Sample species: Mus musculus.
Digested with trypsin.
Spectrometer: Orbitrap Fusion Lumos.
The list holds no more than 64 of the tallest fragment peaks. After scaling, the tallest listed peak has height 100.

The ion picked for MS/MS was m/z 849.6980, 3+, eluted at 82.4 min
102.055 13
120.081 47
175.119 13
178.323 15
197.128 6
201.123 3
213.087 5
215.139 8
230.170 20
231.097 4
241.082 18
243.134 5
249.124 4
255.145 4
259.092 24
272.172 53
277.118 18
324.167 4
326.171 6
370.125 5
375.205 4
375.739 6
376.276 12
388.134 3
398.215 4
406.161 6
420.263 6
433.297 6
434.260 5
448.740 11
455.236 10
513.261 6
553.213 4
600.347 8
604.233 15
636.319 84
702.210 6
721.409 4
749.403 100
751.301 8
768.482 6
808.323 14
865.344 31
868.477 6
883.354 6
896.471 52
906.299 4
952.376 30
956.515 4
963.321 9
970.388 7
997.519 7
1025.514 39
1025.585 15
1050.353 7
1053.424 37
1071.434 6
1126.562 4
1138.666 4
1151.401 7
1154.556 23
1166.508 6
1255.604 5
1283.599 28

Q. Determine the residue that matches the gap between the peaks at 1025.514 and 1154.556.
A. The step is 129.042; glutamate (E) has residue mass 129.043 and matches it.

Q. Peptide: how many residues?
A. Residue count: 21.

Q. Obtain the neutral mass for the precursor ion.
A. 2546.072 Da, obtained as 3 × (m/z − 1.00728).

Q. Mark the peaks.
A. 749.403 = b5, 636.319 = b4, 272.172 = y2, 896.471 = b6, 120.081 = immonium F, 1025.514 = b7, 1053.424 = y11-H3PO4, 865.344 = y9-H3PO4, 952.376 = y10-H3PO4, 1283.599 = b9, 259.092 = internal EE, 1154.556 = b8, 230.170 = tag ion, 241.082 = internal EE-H2O, 277.118 = internal FE, 604.233 = y6-H3PO4, 808.323 = y8-H3PO4, 102.055 = immonium E, 175.119 = y1, 455.236 = y5-H3PO4, 963.321 = y9, 751.301 = y7-H3PO4, 215.139 = internal IT, 1151.401 = y11, 1050.353 = y10, 997.519 = a7, 406.161 = internal FEE, 868.477 = a6, 1166.508 = y12-H3PO4, 702.210 = y6, 197.128 = internal IT-H2O, 370.125 = internal EEE-H2O, 1255.604 = a9, 434.260 = b2, 243.134 = internal EI, 231.097 = internal EE-CO, 249.124 = internal FE-CO, 398.215 = y4-H3PO4, 255.145 = y2-NH3, 906.299 = y8, 1126.562 = a8, 721.409 = a5, 553.213 = y5, 388.134 = internal EEE

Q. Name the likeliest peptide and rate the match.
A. (tmt)-GFSDIFEEEITSGGFC(mmts)GGS(ph)PR (confidence 0.99)

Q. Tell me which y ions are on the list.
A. y1, y2, y5, y6, y8, y9, y10 and y11.